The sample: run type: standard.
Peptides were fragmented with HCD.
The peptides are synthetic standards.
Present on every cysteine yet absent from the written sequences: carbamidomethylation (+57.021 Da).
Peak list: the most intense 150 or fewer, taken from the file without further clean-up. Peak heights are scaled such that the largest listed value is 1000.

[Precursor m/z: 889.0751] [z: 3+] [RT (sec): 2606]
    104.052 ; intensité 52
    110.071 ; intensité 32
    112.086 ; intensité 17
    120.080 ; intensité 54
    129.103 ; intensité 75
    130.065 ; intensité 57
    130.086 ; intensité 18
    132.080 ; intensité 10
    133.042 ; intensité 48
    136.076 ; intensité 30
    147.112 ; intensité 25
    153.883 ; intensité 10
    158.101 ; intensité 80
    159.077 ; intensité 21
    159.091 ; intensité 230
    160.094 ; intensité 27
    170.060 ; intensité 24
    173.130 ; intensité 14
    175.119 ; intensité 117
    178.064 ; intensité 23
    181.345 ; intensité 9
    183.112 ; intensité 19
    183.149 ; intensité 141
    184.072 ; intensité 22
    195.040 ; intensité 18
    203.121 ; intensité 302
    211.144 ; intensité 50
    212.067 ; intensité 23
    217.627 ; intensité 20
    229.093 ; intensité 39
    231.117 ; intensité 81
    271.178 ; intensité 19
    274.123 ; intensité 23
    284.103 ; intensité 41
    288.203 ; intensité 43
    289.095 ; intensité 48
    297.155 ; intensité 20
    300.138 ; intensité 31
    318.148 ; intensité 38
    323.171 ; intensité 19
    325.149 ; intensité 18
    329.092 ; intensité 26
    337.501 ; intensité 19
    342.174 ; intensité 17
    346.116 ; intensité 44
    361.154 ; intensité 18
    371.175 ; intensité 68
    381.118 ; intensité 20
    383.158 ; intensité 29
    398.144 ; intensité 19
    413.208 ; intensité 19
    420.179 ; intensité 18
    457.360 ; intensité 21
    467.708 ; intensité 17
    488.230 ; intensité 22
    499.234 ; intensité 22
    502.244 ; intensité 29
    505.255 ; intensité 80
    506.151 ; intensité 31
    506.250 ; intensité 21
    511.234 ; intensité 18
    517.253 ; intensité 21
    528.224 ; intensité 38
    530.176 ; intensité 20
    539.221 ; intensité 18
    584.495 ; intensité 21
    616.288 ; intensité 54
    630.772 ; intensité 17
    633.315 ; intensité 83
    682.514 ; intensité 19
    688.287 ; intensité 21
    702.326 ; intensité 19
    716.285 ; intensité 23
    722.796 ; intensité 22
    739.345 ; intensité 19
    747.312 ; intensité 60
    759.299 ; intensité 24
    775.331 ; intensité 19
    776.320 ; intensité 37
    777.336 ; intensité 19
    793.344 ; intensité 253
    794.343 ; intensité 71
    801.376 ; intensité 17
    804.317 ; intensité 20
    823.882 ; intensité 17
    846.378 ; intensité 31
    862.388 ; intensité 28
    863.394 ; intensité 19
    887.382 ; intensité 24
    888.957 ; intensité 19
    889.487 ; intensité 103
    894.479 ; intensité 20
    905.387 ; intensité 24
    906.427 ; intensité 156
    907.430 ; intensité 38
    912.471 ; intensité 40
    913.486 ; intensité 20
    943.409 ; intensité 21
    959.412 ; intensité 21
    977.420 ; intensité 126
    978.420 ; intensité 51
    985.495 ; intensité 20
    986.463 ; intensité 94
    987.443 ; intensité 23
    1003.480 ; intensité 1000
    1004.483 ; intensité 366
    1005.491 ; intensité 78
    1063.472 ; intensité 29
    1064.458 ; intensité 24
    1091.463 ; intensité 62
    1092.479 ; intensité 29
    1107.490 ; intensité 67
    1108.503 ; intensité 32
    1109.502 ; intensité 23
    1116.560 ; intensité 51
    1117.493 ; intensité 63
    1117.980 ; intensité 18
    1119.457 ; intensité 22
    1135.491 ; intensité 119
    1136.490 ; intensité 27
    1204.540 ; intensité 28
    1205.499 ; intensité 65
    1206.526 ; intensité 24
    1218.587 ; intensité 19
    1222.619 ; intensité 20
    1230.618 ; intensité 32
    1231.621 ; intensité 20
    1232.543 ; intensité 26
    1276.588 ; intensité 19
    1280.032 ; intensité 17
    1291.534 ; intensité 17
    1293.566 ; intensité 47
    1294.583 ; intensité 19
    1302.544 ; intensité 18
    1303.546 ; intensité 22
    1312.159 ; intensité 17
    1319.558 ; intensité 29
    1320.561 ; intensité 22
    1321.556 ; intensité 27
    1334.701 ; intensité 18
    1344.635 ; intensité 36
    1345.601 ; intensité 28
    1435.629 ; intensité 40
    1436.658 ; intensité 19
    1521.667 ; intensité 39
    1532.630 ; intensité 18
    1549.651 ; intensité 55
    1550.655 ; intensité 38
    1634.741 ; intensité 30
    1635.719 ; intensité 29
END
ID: MVSLCRDDGTWNNLPICQGCLR
Probability: 99%
Molecular formula: C109H177N35O35S4
Monoisotopic mass: 2664.2029 Da
Precursor error: +0.2 ppm
Bond coverage: 16 of 21
Stretches of unproven order: M1-V2, C5-D7, G9-T10, G19-C20
Matched peaks:
m/z 104.052: imm M
m/z 112.086: imm R-17
m/z 133.042: imm C(cam)
m/z 159.077: GT internal
m/z 159.091: imm W
m/z 160.094: imm W isotope
m/z 175.119: y(1)
m/z 183.149: LP-28 internal
m/z 203.121: a(2)
m/z 211.144: LP internal
m/z 229.093: NN internal
m/z 231.117: b(2)
m/z 271.178: y(2)-17
m/z 274.123: LC internal
m/z 288.203: y(2)
m/z 289.095: CQ internal
m/z 300.138: b(3)-18
m/z 318.148: b(3)
m/z 342.174: NNL internal
m/z 346.116: CQG internal
m/z 361.154: SLC internal
m/z 371.175: PIC internal
m/z 488.230: y(4)-17
m/z 499.234: PICQ internal
m/z 502.244: y(8)^2
m/z 505.255: y(4)
m/z 506.151: CQGC internal
m/z 517.253: SLCR internal
m/z 616.288: y(5)-17
m/z 633.315: y(5)
m/z 716.285: PICQGC internal
m/z 775.331: b(13)^2
m/z 776.320: y(6)-17
m/z 793.344: y(6)
m/z 794.343: y(6) isotope
m/z 862.388: b(7)
m/z 863.394: b(7) isotope
m/z 906.427: y(7)
m/z 907.430: y(7) isotope
m/z 959.412: b(8)-18
m/z 977.420: b(8)
m/z 978.420: b(8) isotope
m/z 986.463: y(8)-17
m/z 1003.480: y(8)
m/z 1004.483: y(8) isotope
m/z 1005.491: y(8) 2nd isotope
m/z 1107.490: a(10)
m/z 1116.560: y(9)
m/z 1117.493: b(10)-18
m/z 1117.980: y(18)^2
m/z 1135.491: b(10)
m/z 1136.490: b(10) isotope
m/z 1230.618: y(10)
m/z 1231.621: y(10) isotope
m/z 1293.566: a(11)
m/z 1303.546: b(11)-18
m/z 1321.556: b(11)
m/z 1344.635: y(11)
m/z 1435.629: b(12)
m/z 1532.630: b(13)-17
m/z 1549.651: b(13)
m/z 1550.655: b(13) isotope